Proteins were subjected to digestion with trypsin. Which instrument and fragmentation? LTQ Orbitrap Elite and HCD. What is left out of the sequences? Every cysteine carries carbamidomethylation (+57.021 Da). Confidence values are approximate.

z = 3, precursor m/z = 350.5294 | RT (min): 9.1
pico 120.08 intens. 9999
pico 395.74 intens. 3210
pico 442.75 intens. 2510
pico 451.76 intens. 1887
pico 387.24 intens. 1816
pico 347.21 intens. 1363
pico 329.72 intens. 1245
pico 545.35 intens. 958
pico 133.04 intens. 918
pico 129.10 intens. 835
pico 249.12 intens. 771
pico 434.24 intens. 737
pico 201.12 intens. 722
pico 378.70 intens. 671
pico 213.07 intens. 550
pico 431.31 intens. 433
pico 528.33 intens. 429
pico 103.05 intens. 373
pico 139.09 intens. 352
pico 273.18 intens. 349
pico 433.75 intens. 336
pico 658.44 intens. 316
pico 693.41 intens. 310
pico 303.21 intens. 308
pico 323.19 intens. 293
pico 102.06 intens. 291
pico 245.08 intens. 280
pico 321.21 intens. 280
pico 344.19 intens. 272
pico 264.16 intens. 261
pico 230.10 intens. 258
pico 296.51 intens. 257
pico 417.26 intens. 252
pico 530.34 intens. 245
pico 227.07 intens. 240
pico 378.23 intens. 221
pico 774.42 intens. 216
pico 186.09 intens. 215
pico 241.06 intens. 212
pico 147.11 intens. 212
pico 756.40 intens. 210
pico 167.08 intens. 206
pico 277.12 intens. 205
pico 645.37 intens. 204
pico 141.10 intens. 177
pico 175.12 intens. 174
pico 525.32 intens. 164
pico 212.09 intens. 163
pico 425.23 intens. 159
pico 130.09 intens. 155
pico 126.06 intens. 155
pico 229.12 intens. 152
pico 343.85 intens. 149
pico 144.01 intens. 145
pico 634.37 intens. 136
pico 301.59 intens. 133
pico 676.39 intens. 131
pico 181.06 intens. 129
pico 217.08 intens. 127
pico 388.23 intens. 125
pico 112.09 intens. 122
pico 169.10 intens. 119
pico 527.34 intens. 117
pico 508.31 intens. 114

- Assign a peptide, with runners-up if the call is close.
  FEDLNKRK (high, 99%)

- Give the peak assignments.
  102.06 (Imm-E) | 112.09 (Imm-R-NH3) | 120.08 (Imm-F) | 129.10 (y1-H2O) | 130.09 (y1-NH3) | 147.11 (y1) | 201.12 (internal-DL-CO) | 217.08 (internal-ED-CO) | 227.07 (internal-ED-H2O) | 229.12 (internal-DL) | 245.08 (internal-ED) | 249.12 (a2) | 273.18 (y4++) | 277.12 (b2) | 303.21 (y2) | 321.21 (y5-NH3++) | 329.72 (y5++) | 378.23 (y6-H2O++) | 387.24 (y6++) | 431.31 (y3) | 442.75 (y7-H2O++) | 451.76 (y7++) | 527.34 (y4-H2O) | 528.33 (y4-NH3) | 545.35 (y4) | 658.44 (y5)

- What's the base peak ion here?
  For m/z 120.08, the assignment is Imm-F: the immonium ion of phenylalanine.